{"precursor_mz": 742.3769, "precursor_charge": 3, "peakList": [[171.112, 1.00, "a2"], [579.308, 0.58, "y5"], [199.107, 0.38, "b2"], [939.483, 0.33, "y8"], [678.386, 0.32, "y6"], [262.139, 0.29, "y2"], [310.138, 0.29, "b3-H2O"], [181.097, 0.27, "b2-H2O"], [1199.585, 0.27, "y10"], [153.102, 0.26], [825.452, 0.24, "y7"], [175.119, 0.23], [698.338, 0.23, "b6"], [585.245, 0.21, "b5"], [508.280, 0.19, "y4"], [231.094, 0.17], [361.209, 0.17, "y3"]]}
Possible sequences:
  [Delta:H(2)C(2)]-ATEEQLKTVMENFVAFVDK | 0.90
Modified residues: an acetaldehyde adduct on the N-terminus
Error: +0.1 ppm
Bonds covered: 11 of 18
From protein: Albumin (ALB, P02769)
Position in protein: 562-580
Residues whose order the peaks leave open: A1-T2, E3-Q5, K7-V9, M10-E11, D18-K19

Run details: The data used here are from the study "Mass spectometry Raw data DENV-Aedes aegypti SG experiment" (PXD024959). The study covers Aedes aegypti and Dengue virus. The study looks for Aedes aegypti salivary gland proteins that bind dengue virus particles. Sucrose-purified DENV2 virions were incubated with or without salivary gland extract, re-purified on a sucrose gradient and analysed by LC-MS/MS in three biological replicates. Candidate binders were then tested by RNAi in cells and mosquitoes. DENV2 virions grown in C6/36 cells, sucrose-gradient purified, incubated 1 h at 30 °C with or without salivary gland extract, re-purified, heat inactivated, precipitated, trypsin digested; LC-MS/MS on Orbitrap; Mascot/Scaffold search. Peptides were generated by digestion with trypsin.